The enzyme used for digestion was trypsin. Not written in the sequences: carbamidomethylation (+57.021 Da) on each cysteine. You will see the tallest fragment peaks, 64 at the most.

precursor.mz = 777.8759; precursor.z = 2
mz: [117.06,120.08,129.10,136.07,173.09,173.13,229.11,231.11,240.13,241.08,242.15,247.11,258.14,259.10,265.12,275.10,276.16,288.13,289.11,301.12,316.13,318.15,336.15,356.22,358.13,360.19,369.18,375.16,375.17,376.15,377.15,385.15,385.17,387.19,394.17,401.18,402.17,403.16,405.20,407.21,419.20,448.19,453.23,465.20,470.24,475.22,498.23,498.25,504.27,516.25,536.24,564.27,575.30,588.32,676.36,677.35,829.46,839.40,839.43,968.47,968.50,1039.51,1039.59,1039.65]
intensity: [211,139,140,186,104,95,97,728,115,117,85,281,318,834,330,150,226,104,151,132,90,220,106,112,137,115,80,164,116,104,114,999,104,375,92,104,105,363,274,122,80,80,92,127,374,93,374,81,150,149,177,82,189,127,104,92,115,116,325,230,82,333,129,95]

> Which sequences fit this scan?
1. [Gln->pyro-Glu]-QFGSLAEYTAVEEK (confidence 99%)

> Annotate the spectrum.
231.11 (a2), 247.11 (int YT-H2O), 258.14 (y2-H2O), 259.10 (b2), 265.12 (int YT), 276.16 (y2), 288.13 (a3), 316.13 (b3), 385.15 (b4-H2O), 387.19 (y3-H2O), 403.16 (b4), 405.20 (y3), 465.20 (int AEYT), 498.23 (b5-H2O), 504.27 (y4), 516.25 (b5), 575.30 (y5), 676.36 (y6), 968.47 (y8), 1039.51 (y9)

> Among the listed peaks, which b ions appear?
b2, b3, b4 and b5.